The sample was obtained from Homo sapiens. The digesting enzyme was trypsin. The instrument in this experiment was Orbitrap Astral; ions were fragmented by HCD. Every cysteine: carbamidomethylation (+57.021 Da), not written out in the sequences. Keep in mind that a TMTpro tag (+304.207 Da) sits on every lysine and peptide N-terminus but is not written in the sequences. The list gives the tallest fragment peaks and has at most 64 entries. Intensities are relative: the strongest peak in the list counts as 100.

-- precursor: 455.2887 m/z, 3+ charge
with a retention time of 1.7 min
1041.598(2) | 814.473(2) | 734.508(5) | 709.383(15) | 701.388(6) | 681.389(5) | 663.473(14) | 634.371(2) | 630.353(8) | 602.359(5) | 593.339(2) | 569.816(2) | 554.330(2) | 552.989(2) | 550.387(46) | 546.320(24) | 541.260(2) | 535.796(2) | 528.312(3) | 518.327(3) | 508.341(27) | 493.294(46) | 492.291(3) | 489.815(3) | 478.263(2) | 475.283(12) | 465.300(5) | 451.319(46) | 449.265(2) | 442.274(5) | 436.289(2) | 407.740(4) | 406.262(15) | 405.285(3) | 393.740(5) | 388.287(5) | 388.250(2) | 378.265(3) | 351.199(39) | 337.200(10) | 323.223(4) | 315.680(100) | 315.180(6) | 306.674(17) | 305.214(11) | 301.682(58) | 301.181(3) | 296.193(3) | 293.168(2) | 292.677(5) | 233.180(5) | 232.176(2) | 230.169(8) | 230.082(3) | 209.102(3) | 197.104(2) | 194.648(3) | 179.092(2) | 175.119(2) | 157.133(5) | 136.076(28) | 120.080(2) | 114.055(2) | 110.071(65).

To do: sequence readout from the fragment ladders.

Taking the precursor at m/z 455.2887 with its charge of 3+, we get a neutral mass of 1362.844 Da.

y ladder, starting at 19.018 for water plus a proton, read from the C-terminus:
y1 451.319: +432.301 = K(+304.21)
y2 550.387: +99.068 = V
y3 663.473: +113.086 = L/I
y4 734.508: +71.035 = A
Step from the last y ion to MH+: 629.34 = a gap, left open

b ladder (N-terminus first), start = proton (1.007):
b1 406.262: +405.255 = T with the terminal +304.21
b2 493.294: +87.032 = S
b3 630.353: +137.059 = H
b4 701.388: +71.035 = A
b5 814.473: +113.085 = L/I
What is left from the last b ion to MH+ less water: 531.37 = possibly K(+304.21) + V

The spectrum is assigned to TSHAIVK, calculated mass 1362.848 Da. Telling L from I takes more than these masses.

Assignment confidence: almost certain
Annotated peaks: y1 at 451.319 | y2 at 550.387 | y3 at 663.473 | y4 at 734.508 | y5^2+ at 436.289 | b1 at 406.262 | b2 at 493.294 | b3 at 630.353 | b3^2+ at 315.680 | b4 at 701.388 | b4^2+ at 351.199 | b5 at 814.473 | b5^2+ at 407.740 | b2-H2O at 475.283 | b3-H2O^2+ at 306.674 | a1 at 378.265 | a2 at 465.300 | a3 at 602.359 | int(HA) at 209.102 | imm(H) at 110.071 | whole tag at 305.214